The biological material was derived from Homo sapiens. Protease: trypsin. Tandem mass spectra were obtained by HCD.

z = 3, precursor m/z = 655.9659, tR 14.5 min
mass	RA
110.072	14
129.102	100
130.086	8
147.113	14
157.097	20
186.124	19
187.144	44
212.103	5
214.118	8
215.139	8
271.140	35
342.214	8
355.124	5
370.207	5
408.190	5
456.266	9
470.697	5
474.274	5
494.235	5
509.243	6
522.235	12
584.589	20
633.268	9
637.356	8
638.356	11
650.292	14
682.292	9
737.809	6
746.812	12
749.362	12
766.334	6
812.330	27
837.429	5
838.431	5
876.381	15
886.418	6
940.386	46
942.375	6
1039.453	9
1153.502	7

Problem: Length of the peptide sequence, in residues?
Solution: A total of 17 residues.

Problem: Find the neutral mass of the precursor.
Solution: 1964.876 Da. Working: subtract the proton mass 1.00728 from the m/z, then multiply by 3.

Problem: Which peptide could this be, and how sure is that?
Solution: TLKMEC(+57.02)SETHVQGSC(+57.02)AK [very high]

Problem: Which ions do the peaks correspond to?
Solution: 110.072 is imm(H), 129.102 is y1-H2O, 130.086 is y1-NH3, 147.113 is y1, 187.144 is a2, 215.139 is b2, 456.266 is b4-H2O, 474.274 is b4, 494.235 is y9^2, 522.235 is y5, 584.589 is y15^3, 633.268 is y6-NH3, 650.292 is y6, 682.292 is y12^2, 737.809 is y13-H2O^2, 746.812 is y13^2, 749.362 is y7, 812.330 is y14^2, 876.381 is y15^2, 886.418 is y8